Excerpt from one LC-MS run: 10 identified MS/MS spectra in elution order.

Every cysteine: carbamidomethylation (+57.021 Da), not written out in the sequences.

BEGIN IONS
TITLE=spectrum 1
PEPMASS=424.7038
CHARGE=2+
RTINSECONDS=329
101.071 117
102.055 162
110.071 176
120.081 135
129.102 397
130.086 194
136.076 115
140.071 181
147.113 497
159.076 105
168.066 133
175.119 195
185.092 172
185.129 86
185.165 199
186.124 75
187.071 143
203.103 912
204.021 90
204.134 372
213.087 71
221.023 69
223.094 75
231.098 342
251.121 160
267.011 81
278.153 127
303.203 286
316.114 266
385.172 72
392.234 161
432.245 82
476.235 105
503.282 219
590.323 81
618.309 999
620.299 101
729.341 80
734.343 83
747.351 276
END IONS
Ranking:
1. TEDAEVGK: 0.99
PTMs: none
Calculated monoisotopic mass: 847.3923 Da
Explained intensity: 67%
Protein match: Small ribosomal subunit protein uS8 (rpsH, A0A2A2UIA6)
Observed mass: 847.393 Da
Residues the ladder does not order: none
Fragment annotation:
y6	618.309
a2	203.103
y1	147.113
y1-H2O	129.102
y2	204.134
b2	231.098
y3	303.203
y7	747.351
EDA internal	316.114
y5	503.282
y1-NH3	130.086
immonium E	102.055
DA internal	187.071
DA-CO internal	159.076
y4	432.245
y7-H2O	729.341
y2-H2O	186.124
b2-H2O	213.087

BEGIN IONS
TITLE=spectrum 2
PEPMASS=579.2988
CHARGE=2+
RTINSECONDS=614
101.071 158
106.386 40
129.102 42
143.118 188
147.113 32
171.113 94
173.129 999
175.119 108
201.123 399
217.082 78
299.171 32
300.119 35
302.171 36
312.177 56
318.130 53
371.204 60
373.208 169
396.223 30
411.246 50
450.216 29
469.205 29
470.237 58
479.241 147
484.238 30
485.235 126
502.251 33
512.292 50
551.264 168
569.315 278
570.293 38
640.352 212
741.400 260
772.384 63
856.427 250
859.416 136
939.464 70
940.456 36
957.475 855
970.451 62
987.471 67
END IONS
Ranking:
1. TVTDTAGTVHR: 0.99
PTMs: none
Calculated monoisotopic mass: 1156.5836 Da
Explained intensity: 73%
Protein match: Thioredoxin reductase (trxB, A0AA37BYL7)
Observed mass: 1156.583 Da
Residues the ladder does not order: T1-V2
Fragment annotation:
a2	173.129
y9	957.475
b2	201.123
y5	569.315
y7	741.400
y8	856.427
y6	640.352
y9(2+)	479.241
y1	175.119
TD internal	217.082
y9-H2O	939.464
y7(2+)	371.204
y9-H2O(2+)	470.237
y2	312.177
TDT internal	318.130
y3	411.246
y4	512.292
p-H2O(2+)	570.293
b3	302.171
y9-NH3	940.456
TDT-H2O internal	300.119

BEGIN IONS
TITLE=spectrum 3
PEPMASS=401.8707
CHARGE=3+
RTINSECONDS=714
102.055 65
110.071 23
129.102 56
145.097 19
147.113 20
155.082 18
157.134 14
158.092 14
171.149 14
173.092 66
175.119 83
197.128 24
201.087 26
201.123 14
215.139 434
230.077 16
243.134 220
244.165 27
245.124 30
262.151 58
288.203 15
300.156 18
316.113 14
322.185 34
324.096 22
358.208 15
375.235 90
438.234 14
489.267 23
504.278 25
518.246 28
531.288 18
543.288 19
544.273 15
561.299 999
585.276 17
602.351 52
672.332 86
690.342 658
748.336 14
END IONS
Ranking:
1. DNVTDKNELR: 0.90
PTMs: none
Calculated monoisotopic mass: 1202.5891 Da
Explained intensity: 7%
Observed mass: 1202.590 Da
Residues the ladder does not order: D1-N2, T4-K6, N7-E8
Fragment annotation:
y1	175.119
immonium E	102.055
y4	531.288
b2	230.077
y2	288.203
y1-NH3	158.092
y7(2+)	438.234

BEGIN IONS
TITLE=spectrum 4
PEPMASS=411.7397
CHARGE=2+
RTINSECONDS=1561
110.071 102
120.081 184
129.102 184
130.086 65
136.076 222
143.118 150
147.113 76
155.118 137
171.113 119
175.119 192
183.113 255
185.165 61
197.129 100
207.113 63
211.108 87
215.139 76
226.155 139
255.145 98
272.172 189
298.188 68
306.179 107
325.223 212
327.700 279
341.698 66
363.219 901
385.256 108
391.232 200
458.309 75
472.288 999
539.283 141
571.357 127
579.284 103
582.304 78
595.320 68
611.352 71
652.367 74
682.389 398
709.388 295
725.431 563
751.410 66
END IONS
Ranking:
1. LGLTGYAK: 0.98
PTMs: none
Calculated monoisotopic mass: 821.4647 Da
Explained intensity: 19%
Observed mass: 821.465 Da
Residues the ladder does not order: T4-A7
Fragment annotation:
y7	709.388
immonium Y	136.076
y1-H2O	129.102
a2	143.118
y5	539.283
b2	171.113
y4-NH3(2+)	211.108
y1	147.113
y6	652.367
y1-NH3	130.086

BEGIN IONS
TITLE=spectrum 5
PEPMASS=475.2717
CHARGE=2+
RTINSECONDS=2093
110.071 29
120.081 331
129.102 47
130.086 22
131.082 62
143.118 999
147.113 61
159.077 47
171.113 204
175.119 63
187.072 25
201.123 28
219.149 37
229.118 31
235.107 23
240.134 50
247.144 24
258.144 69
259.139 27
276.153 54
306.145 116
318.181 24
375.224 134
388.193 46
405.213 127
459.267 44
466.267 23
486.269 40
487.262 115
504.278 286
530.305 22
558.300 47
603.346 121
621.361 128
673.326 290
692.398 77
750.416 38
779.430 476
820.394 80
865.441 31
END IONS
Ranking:
1. GISAFVVEK: 0.99
PTMs: none
Calculated monoisotopic mass: 948.5280 Da
Explained intensity: 73%
Observed mass: 948.529 Da
Residues the ladder does not order: G1-I2, F5-V6
Fragment annotation:
a2	143.118
y7	779.430
immonium F	120.081
b2	171.113
y3	375.224
y5	621.361
SAFV internal	405.213
y5-H2O	603.346
SAF internal	306.145
y6	692.398
b3	258.144
SA-CO internal	131.082
y1	147.113
y2	276.153
b3-H2O	240.134
y1-H2O	129.102
SA internal	159.077
FV-CO internal	219.149
VE internal	229.118
IS internal	201.123
AFV internal	318.181
FV internal	247.144
p-H2O(2+)	466.267
y1-NH3	130.086
Probably mixed in: RGSSVADFVEVTR, 3+, precursor 474.92. Ions: y1 175.119, b4 388.193, b5 487.262, y4 504.278, b6 558.300, b7 673.326, y6 750.416, b8 820.394, y7 865.441

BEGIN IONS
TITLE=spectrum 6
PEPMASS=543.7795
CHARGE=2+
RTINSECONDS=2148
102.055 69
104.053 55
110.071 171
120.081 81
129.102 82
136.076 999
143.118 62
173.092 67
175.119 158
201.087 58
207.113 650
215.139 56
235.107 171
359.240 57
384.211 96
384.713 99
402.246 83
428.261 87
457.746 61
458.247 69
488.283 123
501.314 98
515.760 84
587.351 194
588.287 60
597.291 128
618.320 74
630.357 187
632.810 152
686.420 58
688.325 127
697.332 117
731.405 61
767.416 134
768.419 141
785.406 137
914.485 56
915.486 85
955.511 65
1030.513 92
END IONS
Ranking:
1. MGLGWQAAPR: 0.90
PTMs: none
Calculated monoisotopic mass: 1085.5440 Da
Explained intensity: 8%
Protein match: Export associated protein (C0Q91_25720, A0A2A2UCK8)
Observed mass: 1085.544 Da
Residues the ladder does not order: G2-L3, G4-P9
Fragment annotation:
y1	175.119
y7	785.406
y9	955.511
immonium M	104.053
Probably mixed in: AYEAYDFHEVVQR, 3+, precursor 542.92. Ions: b2 235.107, y3 402.246, y4 501.314, y5 630.357, y6 767.416, y7 914.485

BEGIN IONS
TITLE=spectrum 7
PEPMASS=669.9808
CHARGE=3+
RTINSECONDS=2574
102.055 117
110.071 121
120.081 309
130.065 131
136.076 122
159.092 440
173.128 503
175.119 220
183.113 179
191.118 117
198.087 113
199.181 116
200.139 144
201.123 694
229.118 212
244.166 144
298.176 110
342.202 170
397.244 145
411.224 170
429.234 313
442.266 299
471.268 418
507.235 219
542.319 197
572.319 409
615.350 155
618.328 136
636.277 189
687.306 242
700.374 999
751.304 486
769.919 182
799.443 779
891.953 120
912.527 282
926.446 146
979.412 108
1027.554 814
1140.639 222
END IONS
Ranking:
1. FAPSLVVEDADIDEGM[Oxidation]QR: 0.90
PTMs: oxidation on M16
Calculated monoisotopic mass: 2006.9255 Da
Explained intensity: 20%
Observed mass: 2006.921 Da
Residues the ladder does not order: F1-V6, V7-A10, D11-I12, G15-Q17
Fragment annotation:
y6	751.304
immonium F	120.081
y6-CH4SO	687.306
y1	175.119
y4	507.235
y5	636.277
b6	615.350
immonium E	102.055
a2	191.118
y8	979.412

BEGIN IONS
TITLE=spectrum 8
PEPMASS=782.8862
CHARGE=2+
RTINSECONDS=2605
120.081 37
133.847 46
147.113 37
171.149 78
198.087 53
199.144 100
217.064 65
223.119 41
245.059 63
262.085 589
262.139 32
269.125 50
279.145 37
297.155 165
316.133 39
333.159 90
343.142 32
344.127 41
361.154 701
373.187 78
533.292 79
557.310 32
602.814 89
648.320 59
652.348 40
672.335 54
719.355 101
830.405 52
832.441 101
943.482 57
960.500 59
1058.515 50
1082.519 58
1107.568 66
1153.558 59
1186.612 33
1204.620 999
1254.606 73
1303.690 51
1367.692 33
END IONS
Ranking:
1. M[Oxidation]NVPFQLADSALDK: 0.99
PTMs: oxidation on M1
Calculated monoisotopic mass: 1563.7603 Da
Explained intensity: 83%
Observed mass: 1563.758 Da
Residues the ladder does not order: M1-N2, S10-L12
Fragment annotation:
y11	1204.620
b3	361.154
b2	262.085
b3-CH4SO	297.155
y8	832.441
y7	719.355
a3	333.159
y11(2+)	602.814
y5	533.292
PFQ internal	373.187
y10	1107.568
b2-NH3	245.059
y9	960.500
y6	648.320
y9-NH3	943.482
PFQLAD internal	672.335
b2-CH4SO	198.087
y12	1303.690
b3-NH3	344.127
y12(2+)	652.348
y1	147.113
immonium F	120.081
y11-H2O	1186.612
y2	262.139
b3-H2O	343.142
PFQLA internal	557.310
Probably mixed in: VVITATQMLDSM[Oxidation]IK, 2+, precursor 783.42. Ions: b2 199.144, y9 1082.519, y10 1153.558, y11 1254.606, y12 1367.692

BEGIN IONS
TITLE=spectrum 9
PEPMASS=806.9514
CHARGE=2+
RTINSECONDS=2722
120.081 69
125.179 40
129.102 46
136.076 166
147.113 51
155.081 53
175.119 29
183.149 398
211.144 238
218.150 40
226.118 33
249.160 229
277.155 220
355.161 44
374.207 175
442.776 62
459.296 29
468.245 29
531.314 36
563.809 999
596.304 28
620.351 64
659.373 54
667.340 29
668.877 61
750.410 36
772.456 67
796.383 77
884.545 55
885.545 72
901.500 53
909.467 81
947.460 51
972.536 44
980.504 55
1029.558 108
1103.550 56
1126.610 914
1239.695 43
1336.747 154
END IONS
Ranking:
1. LYPLPGAELQAEIAK: 0.99
PTMs: none
Calculated monoisotopic mass: 1611.8872 Da
Explained intensity: 86%
Protein match: Multifunctional 2-oxoglutarate metabolism enzyme (kgd, A0AA37FC62)
Observed mass: 1611.888 Da
Residues the ladder does not order: A11-I13
Fragment annotation:
y11(2+)	563.809
y11	1126.610
PL-CO internal	183.149
PL internal	211.144
a2	249.160
b2	277.155
b3	374.207
immonium Y	136.076
y13	1336.747
y10	1029.558
y7	772.456
y12(2+)	620.351
y13(2+)	668.877
y6	659.373
y8	901.500
PG internal	155.081
y1	147.113
y1-H2O	129.102
y9	972.536
PGAE internal	355.161
y12	1239.695
y2	218.150
y5	531.314
y14(2+)	750.410
PGA internal	226.118
PGAEL internal	468.245
PGAELQ internal	596.304

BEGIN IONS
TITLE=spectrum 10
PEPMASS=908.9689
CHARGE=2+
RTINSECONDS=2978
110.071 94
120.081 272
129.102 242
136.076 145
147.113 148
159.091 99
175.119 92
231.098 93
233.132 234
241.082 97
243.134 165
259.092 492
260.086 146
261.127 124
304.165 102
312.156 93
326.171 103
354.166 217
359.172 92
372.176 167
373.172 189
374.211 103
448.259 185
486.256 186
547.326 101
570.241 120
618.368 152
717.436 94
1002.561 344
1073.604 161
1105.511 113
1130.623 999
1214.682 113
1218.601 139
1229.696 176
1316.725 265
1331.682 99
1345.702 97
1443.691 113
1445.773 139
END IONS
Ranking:
1. EEIESVGAGDIVAVMGLK: 0.99
PTMs: none
Calculated monoisotopic mass: 1815.9288 Da
Explained intensity: 64%
Protein match: Elongation factor G (fusA, A0AB37XEK8)
Observed mass: 1815.923 Da
Residues the ladder does not order: G9-I11, M15-L17
Fragment annotation:
y12	1130.623
b2	259.092
y10	1002.561
y14	1316.725
y1-H2O	129.102
b3-H2O	354.166
ESVG internal	373.172
y4	448.259
y13	1229.696
b3	372.176
EI internal	243.134
y11	1073.604
y6	618.368
y1	147.113
y15	1445.773
b5-H2O	570.241
y5	547.326
b2-H2O	241.082
y7	717.436
a2	231.098

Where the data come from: Cleaved with trypsin. Setup: Orbitrap Exploris 480, HCD.